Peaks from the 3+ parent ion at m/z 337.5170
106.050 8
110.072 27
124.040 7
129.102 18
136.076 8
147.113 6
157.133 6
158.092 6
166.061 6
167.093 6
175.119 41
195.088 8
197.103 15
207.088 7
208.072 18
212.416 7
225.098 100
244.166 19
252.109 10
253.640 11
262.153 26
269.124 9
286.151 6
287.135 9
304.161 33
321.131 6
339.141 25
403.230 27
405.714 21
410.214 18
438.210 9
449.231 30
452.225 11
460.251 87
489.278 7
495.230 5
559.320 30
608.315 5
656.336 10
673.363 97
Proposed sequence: ISHNVGVER (confident, 99%)
Mods: none
Calculated monoisotopic mass: 1009.5305 Da
Mass error: -1.3 ppm
Intensity explained: 76%
From protein: Large ribosomal subunit protein bL19 (rplS, Q5ZYH7)
Taxon: Legionella pneumophila
Order taken from the database: none
What each peak is:
- H immonium, 110.072
- y1-NH3, 158.092
- y1, 175.119
- int. SH-CO, 197.103
- int. SH-H2O, 207.088
- int. SH, 225.098
- int. HN, 252.109
- y2-H2O, 286.151
- y2-NH3, 287.135
- y2, 304.161
- int. SHN-H2O, 321.131
- int. SHN, 339.141
- y3, 403.230
- y7(2+), 405.714
- int. SHNV, 438.210
- y8(2+), 449.231
- b4, 452.225
- y4, 460.251
- y5, 559.320
- b6, 608.315
- y6-NH3, 656.336
- y6, 673.363

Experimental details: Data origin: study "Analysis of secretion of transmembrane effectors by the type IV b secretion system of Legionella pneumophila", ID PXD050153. Biological source: Legionella pneumophila. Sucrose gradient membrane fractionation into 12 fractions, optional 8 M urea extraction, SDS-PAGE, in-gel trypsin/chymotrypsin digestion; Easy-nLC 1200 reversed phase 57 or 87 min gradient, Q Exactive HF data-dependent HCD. Digested with trypsin. Fragmentation type: HCD.